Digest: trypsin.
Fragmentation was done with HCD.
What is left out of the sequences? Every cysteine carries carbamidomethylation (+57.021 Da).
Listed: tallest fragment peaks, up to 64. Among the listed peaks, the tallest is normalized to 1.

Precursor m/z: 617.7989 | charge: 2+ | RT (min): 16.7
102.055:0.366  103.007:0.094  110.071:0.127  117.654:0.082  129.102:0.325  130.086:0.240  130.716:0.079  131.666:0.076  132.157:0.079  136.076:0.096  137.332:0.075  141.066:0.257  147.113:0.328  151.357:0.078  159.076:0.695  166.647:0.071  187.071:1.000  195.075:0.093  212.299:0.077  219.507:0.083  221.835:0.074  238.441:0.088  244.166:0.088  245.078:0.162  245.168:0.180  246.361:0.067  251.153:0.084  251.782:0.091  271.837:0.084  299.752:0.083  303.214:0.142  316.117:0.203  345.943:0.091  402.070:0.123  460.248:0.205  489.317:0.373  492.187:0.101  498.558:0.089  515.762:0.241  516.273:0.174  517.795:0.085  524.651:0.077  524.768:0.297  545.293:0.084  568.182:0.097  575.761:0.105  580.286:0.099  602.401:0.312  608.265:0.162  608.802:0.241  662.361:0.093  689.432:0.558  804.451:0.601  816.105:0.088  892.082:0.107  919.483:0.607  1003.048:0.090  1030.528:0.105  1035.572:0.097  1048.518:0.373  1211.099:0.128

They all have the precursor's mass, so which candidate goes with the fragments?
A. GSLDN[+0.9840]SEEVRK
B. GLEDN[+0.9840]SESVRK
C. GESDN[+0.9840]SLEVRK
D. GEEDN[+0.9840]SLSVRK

D, peptide GEEDN[+0.9840]SLSVRK. Count of matched b and y ions: 2 for A, 3 for B, 5 for C and 12 for D.

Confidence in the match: confident
Fragment matches: 187.071 = b2, 159.076 = a2, 919.483 = y8, 804.451 = y7, 689.432 = y6, 1048.518 = y9, 489.317 = y4, 102.055 = Imm-E, 147.113 = y1, 129.102 = y1-H2O, 602.401 = y5, 524.768 = y9^2+, 515.762 = y9-H2O^2+, 608.802 = precursor-H2O^2+, 130.086 = y1-NH3, 460.248 = y8^2+, 316.117 = b3, 245.078 = int(ED), 303.214 = y2, 1030.528 = y9-H2O, 580.286 = y10-H2O^2+